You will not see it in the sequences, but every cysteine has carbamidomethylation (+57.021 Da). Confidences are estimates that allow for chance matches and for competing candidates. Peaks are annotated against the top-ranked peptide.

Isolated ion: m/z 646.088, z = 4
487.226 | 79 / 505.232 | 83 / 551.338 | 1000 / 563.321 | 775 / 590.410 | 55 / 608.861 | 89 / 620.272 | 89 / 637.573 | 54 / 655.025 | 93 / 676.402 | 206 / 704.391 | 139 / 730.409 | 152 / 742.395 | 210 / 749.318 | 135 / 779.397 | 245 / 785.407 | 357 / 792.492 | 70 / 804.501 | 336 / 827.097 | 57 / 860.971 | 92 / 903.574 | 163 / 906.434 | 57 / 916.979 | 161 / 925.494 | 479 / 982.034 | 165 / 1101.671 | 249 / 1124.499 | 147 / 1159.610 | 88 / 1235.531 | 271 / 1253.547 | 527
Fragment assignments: y5 = 563.321, y6 +I = 676.402, y7 +K = 804.501, y8 +V = 903.574, y10 +PT = 1101.671, y10++ = 551.338, y11++ +D = 608.861, y13++ +KD = 730.409, y15++ +NF = 860.971, y16++ +E = 925.494, y17++ +L = 982.034, y17+++ = 655.025, y19+++ +DF = 742.395, y20+++ +E = 785.407, y16-NH3++ = 916.979, internal IEDF = 505.232
Likeliest peptide: NIEDFLENFKDDPTVKIPGVYK
Confidence in the match: confident, 99%
Next best: none found
Modifications: none
Matched intensity: 70%
Bond coverage: 12 of 21
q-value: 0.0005
Neutral mass: 2580.323 Da
Order not fixed by the main ion series: N1-I2, D4-F5, N8-F9, K10-D11, P13-T14, P18-K22

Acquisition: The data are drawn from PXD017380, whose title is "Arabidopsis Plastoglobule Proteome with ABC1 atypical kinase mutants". Species sampled: Arabidopsis thaliana. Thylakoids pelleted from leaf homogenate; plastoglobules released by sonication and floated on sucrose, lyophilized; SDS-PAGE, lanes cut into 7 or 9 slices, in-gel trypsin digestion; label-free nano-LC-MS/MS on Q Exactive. Conditions of this sample: strain: Col-0; time: 2.5 weeks growth; medium: soil, 16 hour photoperiod. Enzyme: trypsin. Recorded on Q Exactive.